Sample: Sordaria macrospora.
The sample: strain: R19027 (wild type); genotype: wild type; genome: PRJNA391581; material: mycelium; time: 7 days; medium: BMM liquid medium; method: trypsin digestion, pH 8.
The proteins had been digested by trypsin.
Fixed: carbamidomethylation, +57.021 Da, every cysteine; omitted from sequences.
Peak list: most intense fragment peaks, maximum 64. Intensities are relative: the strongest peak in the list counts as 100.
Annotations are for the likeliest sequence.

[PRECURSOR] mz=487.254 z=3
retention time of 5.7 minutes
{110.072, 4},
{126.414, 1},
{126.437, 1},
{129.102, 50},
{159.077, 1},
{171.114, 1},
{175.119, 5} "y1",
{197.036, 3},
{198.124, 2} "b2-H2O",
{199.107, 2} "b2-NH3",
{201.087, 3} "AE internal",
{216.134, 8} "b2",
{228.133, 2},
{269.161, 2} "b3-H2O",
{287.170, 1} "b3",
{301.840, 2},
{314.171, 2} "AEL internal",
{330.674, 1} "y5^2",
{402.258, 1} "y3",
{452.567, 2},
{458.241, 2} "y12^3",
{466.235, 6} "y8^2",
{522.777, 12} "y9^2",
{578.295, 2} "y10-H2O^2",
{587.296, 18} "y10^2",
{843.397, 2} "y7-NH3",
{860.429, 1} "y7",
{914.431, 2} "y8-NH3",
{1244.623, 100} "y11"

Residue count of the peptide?
Peptide length = 13 residues.

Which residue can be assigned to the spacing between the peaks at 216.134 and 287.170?
Gap 71.036: alanine (A), residue mass 71.037.

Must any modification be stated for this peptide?
Nope.

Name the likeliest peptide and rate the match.
SKAELAAEEEARR, 0.99